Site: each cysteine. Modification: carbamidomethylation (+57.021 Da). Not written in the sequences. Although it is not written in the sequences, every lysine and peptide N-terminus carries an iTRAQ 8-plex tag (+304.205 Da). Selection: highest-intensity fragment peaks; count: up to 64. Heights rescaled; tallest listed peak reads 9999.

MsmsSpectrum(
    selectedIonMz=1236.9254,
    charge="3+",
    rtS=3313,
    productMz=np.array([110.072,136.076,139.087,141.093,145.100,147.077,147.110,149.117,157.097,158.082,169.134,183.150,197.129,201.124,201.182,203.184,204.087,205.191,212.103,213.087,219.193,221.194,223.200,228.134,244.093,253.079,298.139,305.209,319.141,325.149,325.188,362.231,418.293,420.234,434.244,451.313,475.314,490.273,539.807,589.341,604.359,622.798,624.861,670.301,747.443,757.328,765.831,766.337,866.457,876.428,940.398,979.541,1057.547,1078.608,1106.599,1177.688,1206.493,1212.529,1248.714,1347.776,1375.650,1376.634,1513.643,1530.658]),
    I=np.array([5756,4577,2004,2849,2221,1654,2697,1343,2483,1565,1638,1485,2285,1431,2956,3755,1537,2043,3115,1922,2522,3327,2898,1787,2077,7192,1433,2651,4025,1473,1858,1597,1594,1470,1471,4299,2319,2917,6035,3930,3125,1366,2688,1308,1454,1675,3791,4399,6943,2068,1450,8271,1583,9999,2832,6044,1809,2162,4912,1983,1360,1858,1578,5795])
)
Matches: {"GLEFDLVVAVTDGDADSAVPNLHENTEYNHY": "90%"}
Mods: only the fixed ones
Formula: C156[13C]7H242N41[15N]O57
Mass error: +0.3 ppm
Share of listed intensity explained: 44%
Bonds covered: 12 of 30
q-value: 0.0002
Peptide ends: one end was not made by the enzyme
Ions assigned: 110.072 is immonium H, 136.076 is immonium Y, 244.093 is GDA internal, 319.141 is y(2), 325.188 is PNL internal, 362.231 is b(1), 475.314 is b(2), 604.359 is b(3), 757.328 is y(12)-NH3^2+, 765.831 is y(12)^2+, 766.337 is y(12)^2+ iso1, 866.457 is b(5), 979.541 is b(6), 1078.608 is b(7), 1177.688 is b(8), 1206.493 is y(9), 1248.714 is b(9), 1347.776 is b(10), 1513.643 is y(12)-NH3, 1530.658 is y(12)

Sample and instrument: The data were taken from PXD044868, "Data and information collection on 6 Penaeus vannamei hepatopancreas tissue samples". The sample was prepared from Penaeus vannamei. Conditions of this sample: material: hepatopancreas; treatment: white spot syndrome virus infection; time: 12 h post infection. Digestion enzyme: trypsin. Spectra from Q Exactive HF.